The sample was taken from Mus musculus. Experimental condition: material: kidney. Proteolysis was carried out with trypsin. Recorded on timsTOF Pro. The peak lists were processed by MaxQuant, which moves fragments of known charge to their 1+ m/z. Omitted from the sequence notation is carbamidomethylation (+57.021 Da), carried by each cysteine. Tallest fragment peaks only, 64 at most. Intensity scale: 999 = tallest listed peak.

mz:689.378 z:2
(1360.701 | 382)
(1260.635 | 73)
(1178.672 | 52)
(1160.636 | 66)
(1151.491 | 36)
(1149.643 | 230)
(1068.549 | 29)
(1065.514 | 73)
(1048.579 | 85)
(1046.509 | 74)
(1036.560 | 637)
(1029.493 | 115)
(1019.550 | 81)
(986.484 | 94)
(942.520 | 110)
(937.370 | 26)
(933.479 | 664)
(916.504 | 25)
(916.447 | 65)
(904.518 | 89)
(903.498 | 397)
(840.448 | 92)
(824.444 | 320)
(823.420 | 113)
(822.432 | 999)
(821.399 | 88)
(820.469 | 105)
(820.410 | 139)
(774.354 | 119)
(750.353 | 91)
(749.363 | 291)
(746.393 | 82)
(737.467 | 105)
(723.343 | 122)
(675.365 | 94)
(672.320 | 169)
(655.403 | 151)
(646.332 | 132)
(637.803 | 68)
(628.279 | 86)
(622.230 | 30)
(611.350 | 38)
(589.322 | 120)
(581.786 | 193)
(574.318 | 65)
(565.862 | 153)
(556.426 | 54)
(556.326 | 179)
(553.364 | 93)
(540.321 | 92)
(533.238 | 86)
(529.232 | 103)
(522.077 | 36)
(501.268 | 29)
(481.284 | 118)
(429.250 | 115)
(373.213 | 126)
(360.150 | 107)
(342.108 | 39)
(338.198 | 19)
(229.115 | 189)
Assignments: 574.318 y5; 675.365 y6; 822.432 y7; 1036.560 y8; 1149.643 y9; 229.115 b2; 556.326 b4; 933.479 b7; 1160.636 b9; 1019.550 y8-NH3; 916.447 b7-NH3
Top hit: DLIK(hib)FTELNAK
Confidence in the match: 90%
Monoisotopic mass: 1376.7551 Da; Explained intensity: 37%; Bond coverage: 7 of 10; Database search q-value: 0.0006; From protein: Nesprin-2 (Syne2, Q6ZWQ0); Location: 4384-4394; Protein's organism: Mus musculus; Observed mass: 1376.741 Da; Order not shown by the fragments: D1-L2, L8-N9, A10-K11